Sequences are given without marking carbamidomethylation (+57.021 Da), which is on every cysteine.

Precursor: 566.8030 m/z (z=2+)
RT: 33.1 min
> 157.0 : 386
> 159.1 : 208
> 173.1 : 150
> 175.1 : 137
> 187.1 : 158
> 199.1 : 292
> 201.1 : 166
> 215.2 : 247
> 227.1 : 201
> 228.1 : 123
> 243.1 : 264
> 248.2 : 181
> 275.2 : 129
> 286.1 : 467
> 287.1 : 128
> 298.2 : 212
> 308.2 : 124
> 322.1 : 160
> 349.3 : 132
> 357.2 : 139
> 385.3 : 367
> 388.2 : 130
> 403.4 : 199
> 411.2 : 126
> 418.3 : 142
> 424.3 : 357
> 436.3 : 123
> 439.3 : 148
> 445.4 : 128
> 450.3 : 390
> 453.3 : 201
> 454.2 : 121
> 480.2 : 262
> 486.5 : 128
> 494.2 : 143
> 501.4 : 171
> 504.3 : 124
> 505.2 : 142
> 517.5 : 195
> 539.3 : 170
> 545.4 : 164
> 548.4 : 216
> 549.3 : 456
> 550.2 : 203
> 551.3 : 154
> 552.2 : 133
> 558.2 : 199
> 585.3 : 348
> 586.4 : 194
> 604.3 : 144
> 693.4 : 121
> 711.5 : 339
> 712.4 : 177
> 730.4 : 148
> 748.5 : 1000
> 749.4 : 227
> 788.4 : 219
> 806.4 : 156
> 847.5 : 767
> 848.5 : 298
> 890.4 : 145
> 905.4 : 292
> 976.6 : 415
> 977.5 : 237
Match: [Carbamyl]-LEVYSLHTK (70%)
Peak labels: b(1) (157.0), y(2) (248.2), b(2) (286.1), a(3) (357.2), y(3) or b(3) (385.3), y(7)²⁺ (424.3), b(4) (548.4), y(5) (585.3), b(6)-H2O or y(6)-H2O (730.4), y(6) (748.5), y(6) 13C (749.4), y(7) (847.5), y(7) 13C (848.5), y(8) (976.6), y(8) 13C (977.5)

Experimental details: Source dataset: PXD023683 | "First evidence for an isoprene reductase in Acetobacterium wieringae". Conditions of this sample: organism: enrichment culture (Acetobacterium wieringae and Comamonas sp.); material: cells; medium: H2/bicarbonate minimal medium; treatment: isoprene; time: 10 days. Digestion of the proteins employed trypsin. Setup: Orbitrap Fusion Lumos, HCD. MS2 resolution: low (0.5 m/z tolerance).